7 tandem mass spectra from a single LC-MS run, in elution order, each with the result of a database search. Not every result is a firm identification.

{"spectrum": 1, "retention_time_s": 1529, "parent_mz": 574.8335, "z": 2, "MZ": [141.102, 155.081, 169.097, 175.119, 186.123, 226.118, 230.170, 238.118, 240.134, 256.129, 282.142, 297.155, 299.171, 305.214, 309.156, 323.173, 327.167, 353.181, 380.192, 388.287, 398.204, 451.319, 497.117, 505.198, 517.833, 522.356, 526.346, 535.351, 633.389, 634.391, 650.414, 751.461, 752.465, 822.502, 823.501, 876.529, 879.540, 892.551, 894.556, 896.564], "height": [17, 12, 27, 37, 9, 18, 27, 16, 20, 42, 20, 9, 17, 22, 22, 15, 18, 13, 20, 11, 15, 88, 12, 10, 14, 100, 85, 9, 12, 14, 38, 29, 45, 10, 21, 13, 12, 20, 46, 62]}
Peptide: TGPAATQAK[TMTpro] (prob. 99%)
Modifications: a TMTpro tag on K9
Formula: C43[13C]7H86N12[15N]2O16
Monoisotopic mass: 1147.6522 Da
Marked peaks: 522.356 (y2) | 451.319 (y1) | 256.129 (b3) | 650.414 (y3) | 751.461 (y4) | 309.156 (b4-H2O) | 305.214 (tag ion) | 240.134 (internal-PAA) | 380.192 (b5-H2O) | 226.118 (internal-GPA) | 327.167 (b4) | 299.171 (a4) | 238.118 (b3-H2O) | 398.204 (b5) | 633.389 (y3-NH3) | 822.502 (y5) | 297.155 (internal-GPAA)

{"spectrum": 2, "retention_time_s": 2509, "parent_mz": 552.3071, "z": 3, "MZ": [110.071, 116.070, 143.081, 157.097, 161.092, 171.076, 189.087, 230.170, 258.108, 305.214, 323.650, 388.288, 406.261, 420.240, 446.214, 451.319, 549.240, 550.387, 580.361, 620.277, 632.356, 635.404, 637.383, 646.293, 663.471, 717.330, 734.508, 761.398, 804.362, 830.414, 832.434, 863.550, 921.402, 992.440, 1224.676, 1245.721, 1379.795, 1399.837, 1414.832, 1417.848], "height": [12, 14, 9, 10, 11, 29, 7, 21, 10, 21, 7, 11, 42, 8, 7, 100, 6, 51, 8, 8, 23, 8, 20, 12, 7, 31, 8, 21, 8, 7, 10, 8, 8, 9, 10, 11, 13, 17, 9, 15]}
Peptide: [TMTpro]-TPEEANAGEK[TMTpro] via the M+1 peak (prob. 90%)
Modifications: a TMTpro tag on the N-terminus and a TMTpro tag on K10
Formula: C58[13C]14H118N14[15N]4O25
Monoisotopic mass: 1652.8867 Da
Marked peaks: 451.319 (y1) | 406.261 (b1) | 632.356 (b3) | 761.398 (b4) | 305.214 (tag ion) | 637.383 (y3) | 832.434 (b5) | 258.108 (internal-AGE) | 580.361 (y2)

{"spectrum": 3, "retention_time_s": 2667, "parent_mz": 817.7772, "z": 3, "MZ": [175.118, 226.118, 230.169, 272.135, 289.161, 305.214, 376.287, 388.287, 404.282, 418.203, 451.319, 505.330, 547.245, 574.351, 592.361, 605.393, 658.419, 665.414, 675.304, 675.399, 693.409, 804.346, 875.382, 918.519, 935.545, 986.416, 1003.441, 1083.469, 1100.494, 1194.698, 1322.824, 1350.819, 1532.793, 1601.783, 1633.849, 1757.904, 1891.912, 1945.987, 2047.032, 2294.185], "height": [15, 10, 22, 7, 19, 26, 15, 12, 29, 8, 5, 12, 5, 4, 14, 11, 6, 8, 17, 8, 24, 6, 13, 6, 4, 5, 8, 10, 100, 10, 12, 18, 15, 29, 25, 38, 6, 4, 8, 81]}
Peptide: [TMTpro]-VTSTPQK[TMTpro]PQAEQEENR via the M+1 peak (prob. 99%)
Modifications: a TMTpro tag on the N-terminus and a TMTpro tag on K7
Formula: C91[13C]14H174N26[15N]4O36
Monoisotopic mass: 2449.3058 Da
Marked peaks: 1100.494 (y9) | 1757.904 (y12) | 404.282 (b1) | 305.214 (tag ion) | 693.409 (b4) | 289.161 (y2) | 1350.819 (b7) | 675.304 (y5) | 1532.793 (y10) | 175.118 (y1) | 376.287 (a1) | 592.361 (b3) | 875.382 (y7) | 505.330 (b2) | 1322.824 (a7) | 1083.469 (y9-NH3) | 226.118 (internal-PQ) | 2047.032 (y15) | 665.414 (a4) | 418.203 (y3) | 1003.441 (y8) | 675.399 (b4-H2O) | 272.135 (y2-NH3) | 918.519 (b6) | 658.419 (internal-PQK[TMTpro]) | 804.346 (y6) | 547.245 (y4) | 986.416 (y8-NH3) | 574.351 (b3-H2O) | 1945.987 (y14)

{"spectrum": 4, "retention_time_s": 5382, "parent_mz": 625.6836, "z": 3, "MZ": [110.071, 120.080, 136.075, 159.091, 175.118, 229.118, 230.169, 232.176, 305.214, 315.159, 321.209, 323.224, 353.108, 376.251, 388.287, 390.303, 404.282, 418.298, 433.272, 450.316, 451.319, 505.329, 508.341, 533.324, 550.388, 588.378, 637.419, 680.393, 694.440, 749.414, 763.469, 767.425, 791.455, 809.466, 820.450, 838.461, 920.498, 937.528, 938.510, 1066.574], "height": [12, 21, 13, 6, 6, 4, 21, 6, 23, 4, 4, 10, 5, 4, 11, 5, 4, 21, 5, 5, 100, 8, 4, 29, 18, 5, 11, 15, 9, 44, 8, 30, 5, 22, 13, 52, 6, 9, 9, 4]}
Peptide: [TMTpro]-LDFSAVEN[Deamidated]GSVK[TMTpro] (prob. 90%)
Modifications: a TMTpro tag on the N-terminus, deamidation on N8 and a TMTpro tag on K12
Formula: C71[13C]14H137N15[15N]4O27
Monoisotopic mass: 1874.0282 Da
Marked peaks: 451.319 (y1) | 838.461 (b5) | 749.414 (b4-H2O) | 767.425 (b4) | 533.324 (b2) | 305.214 (tag ion) | 809.466 (y5) | 120.080 (imm F) | 418.298 (b1) | 550.388 (y2) | 680.393 (b3) | 820.450 (b5-H2O) | 637.419 (y3) | 694.440 (y4) | 937.528 (b6) | 938.510 (y6) | 505.329 (a2) | 920.498 (y6-H2O) | 390.303 (a1) | 791.455 (y5-H2O) | 229.118 (internal-VE) | 1066.574 (b7)

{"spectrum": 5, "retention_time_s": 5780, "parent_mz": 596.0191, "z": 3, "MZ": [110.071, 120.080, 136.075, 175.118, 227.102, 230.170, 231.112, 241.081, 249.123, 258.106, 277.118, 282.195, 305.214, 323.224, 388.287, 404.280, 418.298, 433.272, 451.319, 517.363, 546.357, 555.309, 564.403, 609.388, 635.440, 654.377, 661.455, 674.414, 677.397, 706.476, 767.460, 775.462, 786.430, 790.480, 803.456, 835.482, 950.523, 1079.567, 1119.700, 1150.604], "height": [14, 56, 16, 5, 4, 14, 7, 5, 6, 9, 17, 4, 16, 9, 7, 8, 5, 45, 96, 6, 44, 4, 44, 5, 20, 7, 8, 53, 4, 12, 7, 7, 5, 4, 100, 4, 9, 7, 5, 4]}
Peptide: [TMTpro]-QLQEFEAAIK[TMTpro] via the M+1 peak (prob. 99%)
Modifications: a TMTpro tag on the N-terminus and a TMTpro tag on K10
Formula: C69[13C]14H135N15[15N]4O23
Monoisotopic mass: 1784.0329 Da
Marked peaks: 803.456 (b4) | 451.319 (y1) | 120.080 (imm F) | 674.414 (b3) | 433.272 (b1) | 546.357 (b2) | 564.403 (y2) | 635.440 (y3) | 277.118 (internal-EF) | 305.214 (tag ion) | 706.476 (y4) | 950.523 (b5) | 258.106 (internal-QE) | 1079.567 (b6) | 775.462 (a4) | 249.123 (internal-EF-CO) | 786.430 (b4-NH3) | 1150.604 (b7)

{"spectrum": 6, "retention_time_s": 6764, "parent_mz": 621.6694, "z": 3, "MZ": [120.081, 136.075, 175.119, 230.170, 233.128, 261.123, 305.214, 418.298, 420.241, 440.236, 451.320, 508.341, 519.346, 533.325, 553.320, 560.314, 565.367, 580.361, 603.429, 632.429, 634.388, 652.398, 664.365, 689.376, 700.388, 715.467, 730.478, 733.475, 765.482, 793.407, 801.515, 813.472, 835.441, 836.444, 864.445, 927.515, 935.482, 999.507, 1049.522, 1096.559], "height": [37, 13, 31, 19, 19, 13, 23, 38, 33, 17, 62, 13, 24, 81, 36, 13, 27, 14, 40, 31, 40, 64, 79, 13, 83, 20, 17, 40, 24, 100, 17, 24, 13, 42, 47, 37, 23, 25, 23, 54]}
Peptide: [TMTpro]-DLMEAANIFLQHR via the M+1 peak (prob. 99%)
Modifications: a TMTpro tag on the N-terminus
Formula: C76[13C]7H133N21[15N]2O23S
Monoisotopic mass: 1860.9841 Da
Marked peaks: 793.407 (b4) | 700.388 (y5) | 533.325 (b2) | 664.365 (b3) | 864.445 (b5) | 836.444 (a5) | 120.081 (imm F) | 927.515 (y7) | 553.320 (y4) | 420.241 (b1) | 175.119 (y1) | 813.472 (y6) | 305.214 (tag ion) | 935.482 (b6) | 1049.522 (b7) | 440.236 (y3) | 835.441 (b12-H2O^2)

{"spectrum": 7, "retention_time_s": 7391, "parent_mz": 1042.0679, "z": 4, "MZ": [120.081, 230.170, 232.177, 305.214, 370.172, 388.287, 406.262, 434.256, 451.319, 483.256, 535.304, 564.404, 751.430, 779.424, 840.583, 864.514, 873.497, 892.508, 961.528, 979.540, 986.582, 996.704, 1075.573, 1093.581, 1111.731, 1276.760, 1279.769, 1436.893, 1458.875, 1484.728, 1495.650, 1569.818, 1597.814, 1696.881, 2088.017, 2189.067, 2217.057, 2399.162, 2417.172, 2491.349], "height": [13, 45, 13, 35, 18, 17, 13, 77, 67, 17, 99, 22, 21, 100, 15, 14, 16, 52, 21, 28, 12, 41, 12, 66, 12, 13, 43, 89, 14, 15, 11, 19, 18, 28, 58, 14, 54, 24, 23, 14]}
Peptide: unknown

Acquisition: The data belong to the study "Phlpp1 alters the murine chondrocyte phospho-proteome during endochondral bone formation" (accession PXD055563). This sample is of Mus musculus origin. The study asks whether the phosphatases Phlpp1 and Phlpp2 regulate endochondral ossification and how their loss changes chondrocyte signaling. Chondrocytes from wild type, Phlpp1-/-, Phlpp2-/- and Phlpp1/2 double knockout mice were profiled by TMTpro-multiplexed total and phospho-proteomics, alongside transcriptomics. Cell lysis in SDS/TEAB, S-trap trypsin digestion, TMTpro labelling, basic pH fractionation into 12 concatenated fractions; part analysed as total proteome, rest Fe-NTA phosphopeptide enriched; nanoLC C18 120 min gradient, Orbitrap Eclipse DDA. Conditions of this sample: material: chondrocytes; extract: total protein (unenriched); fraction: 03. Digestion enzyme: trypsin.